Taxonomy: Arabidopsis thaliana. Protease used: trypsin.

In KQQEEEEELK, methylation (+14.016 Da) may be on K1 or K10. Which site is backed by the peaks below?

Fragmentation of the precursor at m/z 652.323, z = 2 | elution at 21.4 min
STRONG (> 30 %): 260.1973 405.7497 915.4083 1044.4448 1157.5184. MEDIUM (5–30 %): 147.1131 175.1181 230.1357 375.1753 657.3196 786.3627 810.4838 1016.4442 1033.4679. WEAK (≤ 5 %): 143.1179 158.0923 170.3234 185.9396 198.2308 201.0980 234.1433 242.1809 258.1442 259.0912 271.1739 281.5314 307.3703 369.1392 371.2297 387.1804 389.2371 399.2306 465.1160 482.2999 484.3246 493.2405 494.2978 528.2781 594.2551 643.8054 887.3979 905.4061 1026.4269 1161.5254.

Agreement with y2+ at 260.1973, b7+ at 915.4083 and b8+ at 1044.4448 is found for K1 but not for K10. The modification lies on K1, hence K[+14.0157]QQEEEEELK.

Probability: 90%
Interpreted peaks: {"y1+": 147.1131, "EE internal": 259.0912, "y2+": 260.1973, "b2+": 271.1739, "y3-H2O+": 371.2297, "y3+": 389.2371, "b3+": 399.2306, "b4+": 528.2781, "precursor-NH3++": 643.8054, "b5+": 657.3196, "b6+": 786.3627, "y7-H2O+": 887.3979, "y7+": 905.4061, "b7+": 915.4083, "y8-NH3+": 1016.4442, "b8-H2O+": 1026.4269, "y8+": 1033.4679, "b8+": 1044.4448, "b9+": 1157.5184, "y9+": 1161.5254}